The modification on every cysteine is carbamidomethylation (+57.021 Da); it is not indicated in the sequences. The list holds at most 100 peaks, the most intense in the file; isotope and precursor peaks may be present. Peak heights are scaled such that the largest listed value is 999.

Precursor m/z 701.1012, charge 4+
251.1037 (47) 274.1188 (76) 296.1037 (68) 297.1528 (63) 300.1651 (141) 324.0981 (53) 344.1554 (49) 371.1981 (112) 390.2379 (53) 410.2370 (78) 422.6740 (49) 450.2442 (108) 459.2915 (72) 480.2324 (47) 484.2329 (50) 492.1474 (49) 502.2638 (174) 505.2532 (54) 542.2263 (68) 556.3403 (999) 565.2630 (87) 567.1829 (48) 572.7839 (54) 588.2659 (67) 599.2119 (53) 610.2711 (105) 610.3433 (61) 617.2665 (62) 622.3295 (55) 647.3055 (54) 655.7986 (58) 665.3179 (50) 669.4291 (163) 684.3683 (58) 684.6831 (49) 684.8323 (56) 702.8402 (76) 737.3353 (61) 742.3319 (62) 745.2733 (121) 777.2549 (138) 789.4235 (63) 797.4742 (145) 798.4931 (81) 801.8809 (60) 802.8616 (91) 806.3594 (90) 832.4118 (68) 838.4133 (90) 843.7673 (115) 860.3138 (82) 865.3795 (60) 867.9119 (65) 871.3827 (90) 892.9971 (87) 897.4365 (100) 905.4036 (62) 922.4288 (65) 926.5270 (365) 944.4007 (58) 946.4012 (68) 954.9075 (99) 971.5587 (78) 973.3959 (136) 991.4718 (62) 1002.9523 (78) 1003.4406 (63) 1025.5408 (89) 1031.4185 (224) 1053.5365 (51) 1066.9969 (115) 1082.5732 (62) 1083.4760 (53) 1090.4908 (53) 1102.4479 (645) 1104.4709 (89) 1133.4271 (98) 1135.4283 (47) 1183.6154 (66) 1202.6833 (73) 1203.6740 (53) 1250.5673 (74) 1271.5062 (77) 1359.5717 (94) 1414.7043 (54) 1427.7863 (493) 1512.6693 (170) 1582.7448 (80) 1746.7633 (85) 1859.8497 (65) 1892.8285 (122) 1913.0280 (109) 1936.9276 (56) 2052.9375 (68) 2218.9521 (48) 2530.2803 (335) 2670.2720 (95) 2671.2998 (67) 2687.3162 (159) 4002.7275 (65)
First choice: LCYNSNHEN(+0.98)LKPQYLEQLPAQLK
Match confidence: 0.80
Not ruled out: LCYNSN(+0.98)HENLKPQYLEQLPAQLK - 0.10
These differ only in where the modification sits.
Protein: Glutathione S-transferase Mu 5 (Gstm5, P48774)
Location: 117-139
Taxon: Mus musculus
Matched peaks (first sequence):
274.1188 → b2
297.1528 → int PAQ
410.2370 → int QLPA
459.2915 → y4
502.2638 → int PQYL
556.3403 → y5
588.2659 → b14^3
669.4291 → y6
797.4742 → y7
926.5270 → y8
1002.9523 → b16^2
1025.5408 → y17^2
1066.9969 → b17^2
1082.5732 → y18^2
1133.4271 → b9
1202.6833 → y10
1427.7863 → y12
1913.0280 → y16
2670.2720 → y22-H2O

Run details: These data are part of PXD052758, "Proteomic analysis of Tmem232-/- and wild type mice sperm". The biological source of the sample is Mus musculus. Experimental condition: material: sperm from caudal epididymis; time: 8 weeks old; multiplexed genotypes: Tmem232 knockout and wild type. The digestion used trypsin. Source instrument: timsTOF Pro. Processing: isotope clusters collapsed and converted to charge 1; other peaks left as measured.